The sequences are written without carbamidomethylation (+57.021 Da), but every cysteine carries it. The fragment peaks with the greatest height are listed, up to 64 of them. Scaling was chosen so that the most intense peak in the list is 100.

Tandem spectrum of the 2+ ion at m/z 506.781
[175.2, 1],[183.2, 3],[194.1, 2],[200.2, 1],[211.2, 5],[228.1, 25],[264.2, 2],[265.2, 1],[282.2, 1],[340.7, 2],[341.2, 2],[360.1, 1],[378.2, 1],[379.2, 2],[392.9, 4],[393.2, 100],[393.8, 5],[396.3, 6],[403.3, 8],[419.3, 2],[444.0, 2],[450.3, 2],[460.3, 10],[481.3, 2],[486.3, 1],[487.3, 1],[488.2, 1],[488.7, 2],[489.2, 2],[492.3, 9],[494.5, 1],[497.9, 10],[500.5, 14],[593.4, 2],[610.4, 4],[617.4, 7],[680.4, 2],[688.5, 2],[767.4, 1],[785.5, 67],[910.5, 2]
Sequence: LNPALTPMR
Probability correct: 99%
Alternative assignments: none found
Modified residues: none | Matched intensity: 77% | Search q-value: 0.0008 | From protein: Uncharacterized protein (AB1Y20_008393, A0AB34ISZ6) | Residues: 44-52 | Organism: Prymnesium parvum | Observed mass: 1011.547 Da
Identified fragments: 175.2 -> y1 | 211.2 -> b2-NH3 | 228.1 -> b2 | 393.2 -> y7++ | 396.3 -> b4 | 403.3 -> y3 | 492.3 -> b5-NH3 | 497.9 -> prec-H2O++ | 610.4 -> b6 | 617.4 -> y5 | 688.5 -> y6 | 785.5 -> y7

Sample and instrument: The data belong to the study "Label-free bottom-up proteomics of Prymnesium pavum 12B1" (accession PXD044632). The sample was prepared from Prymnesium parvum. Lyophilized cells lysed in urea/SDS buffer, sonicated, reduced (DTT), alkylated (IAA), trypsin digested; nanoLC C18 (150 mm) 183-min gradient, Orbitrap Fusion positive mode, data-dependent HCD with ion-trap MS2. Sample conditions: strain: 12B1; material: lyophilized cell pellet; extract: tryptic peptides (urea/SDS lysate). Protease: trypsin. Measured on Orbitrap Fusion (CID). Low-resolution MS/MS; allow 0.5 m/z on fragment masses.